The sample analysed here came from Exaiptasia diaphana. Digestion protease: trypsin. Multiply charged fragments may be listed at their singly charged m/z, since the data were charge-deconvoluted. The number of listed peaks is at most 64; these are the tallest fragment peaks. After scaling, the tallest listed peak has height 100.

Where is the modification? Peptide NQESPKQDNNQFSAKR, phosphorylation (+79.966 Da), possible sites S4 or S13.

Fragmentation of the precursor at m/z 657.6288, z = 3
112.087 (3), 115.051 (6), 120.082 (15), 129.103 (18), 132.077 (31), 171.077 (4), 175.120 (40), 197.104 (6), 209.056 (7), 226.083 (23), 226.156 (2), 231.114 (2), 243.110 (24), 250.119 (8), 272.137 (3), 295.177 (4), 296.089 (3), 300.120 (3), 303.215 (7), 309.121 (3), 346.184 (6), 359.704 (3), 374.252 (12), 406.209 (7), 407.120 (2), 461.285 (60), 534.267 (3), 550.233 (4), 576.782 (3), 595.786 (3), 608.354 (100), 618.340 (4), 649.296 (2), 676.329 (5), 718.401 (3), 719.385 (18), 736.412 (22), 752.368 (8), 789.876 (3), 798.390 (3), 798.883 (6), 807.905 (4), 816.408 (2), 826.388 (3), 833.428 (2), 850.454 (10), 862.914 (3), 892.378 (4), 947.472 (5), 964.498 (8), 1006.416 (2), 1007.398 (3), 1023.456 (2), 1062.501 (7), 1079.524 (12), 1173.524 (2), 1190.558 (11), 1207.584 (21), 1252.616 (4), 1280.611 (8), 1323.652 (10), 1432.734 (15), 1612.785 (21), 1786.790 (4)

Judged by y4 at 461.285, y5 at 608.354 and y6 at 736.412, the fit is to S4 and not to S13. The modified residue is S4: NQES(ph)PKQDNNQFSAKR.

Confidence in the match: 99%
Assignments: y1 at 175.120 | y2 at 303.215 | y3 at 374.252 | y4 at 461.285 | y5 at 608.354 | y6 at 736.412 | y7 at 850.454 | y8 at 964.498 | y9 at 1079.524 | y10 at 1207.584 | y12 at 1432.734 | b2 at 243.110 | y6-H2O at 718.401 | y6-NH3 at 719.385 | y6-H2O++ at 359.704 | y7-NH3 at 833.428 | y8-NH3 at 947.472 | y9-NH3 at 1062.501 | y10-NH3 at 1190.558 | y10-NH3++ at 595.786 | b2-NH3 at 226.083 | b9-H3PO4 at 1023.456 | int. PK at 226.156 | R-NH3 immonium at 112.087 | F immonium at 120.082